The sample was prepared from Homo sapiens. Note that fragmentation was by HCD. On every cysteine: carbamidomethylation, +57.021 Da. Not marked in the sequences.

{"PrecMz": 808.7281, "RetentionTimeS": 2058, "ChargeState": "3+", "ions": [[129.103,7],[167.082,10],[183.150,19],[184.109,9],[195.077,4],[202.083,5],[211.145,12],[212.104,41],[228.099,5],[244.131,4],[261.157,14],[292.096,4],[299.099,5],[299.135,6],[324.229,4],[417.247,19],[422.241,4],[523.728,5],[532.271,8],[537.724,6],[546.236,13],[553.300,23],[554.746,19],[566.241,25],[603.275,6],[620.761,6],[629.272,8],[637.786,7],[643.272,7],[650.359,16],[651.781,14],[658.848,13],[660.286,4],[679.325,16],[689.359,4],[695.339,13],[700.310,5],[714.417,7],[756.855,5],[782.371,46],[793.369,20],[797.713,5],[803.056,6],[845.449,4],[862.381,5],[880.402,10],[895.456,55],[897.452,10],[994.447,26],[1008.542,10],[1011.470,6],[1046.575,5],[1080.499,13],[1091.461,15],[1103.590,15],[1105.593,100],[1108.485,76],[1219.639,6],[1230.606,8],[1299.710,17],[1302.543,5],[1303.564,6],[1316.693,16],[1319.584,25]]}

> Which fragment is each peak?
1105.593: y_10, 1108.485: b_9, 895.456: y_8, 782.371: y_7, 212.104: NP internal, 994.447: b_8, 1319.584: b_11, 566.241: b_4, 553.300: y_10^2, 793.369: b_6, 183.150: PI-28 internal, 417.247: y_4, 554.746: b_9^2, 679.325: b_5, 1316.693: y_12, 1091.461: b_9-17, 651.781: b_11-17^2, 261.157: y_2, 658.848: y_12^2, 1080.499: a_9, 695.339: y_6, 546.236: b_9-17^2, 211.145: PI internal, 1008.542: y_9, 880.402: b_7, 184.109: NP-28 internal, 532.271: y_5, 129.103: y_1-18, 1219.639: y_11, 803.056: precursor-17^3, 603.275: b_10^2, 700.310: b_12-17^2, 202.083: NS internal, 756.855: b_13-17^2, 422.241: PNPI internal, 324.229: PII internal, 244.131: y_2-17

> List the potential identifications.
* RMYDLNSNNPNPIISYDGVNK: 99%

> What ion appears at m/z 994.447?
At m/z 994.447: b_8, corresponding to the first 8 residues (RMYDLNSN), charge 1+.

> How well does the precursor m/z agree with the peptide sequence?
The error is +3.5 ppm relative to the theoretical m/z of 808.7253.

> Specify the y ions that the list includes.
y2, y4, y5, y6, y7, y8, y9, y10, y11 and y12.

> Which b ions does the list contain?
b4, b5, b6, b7, b8, b9, b10 and b11.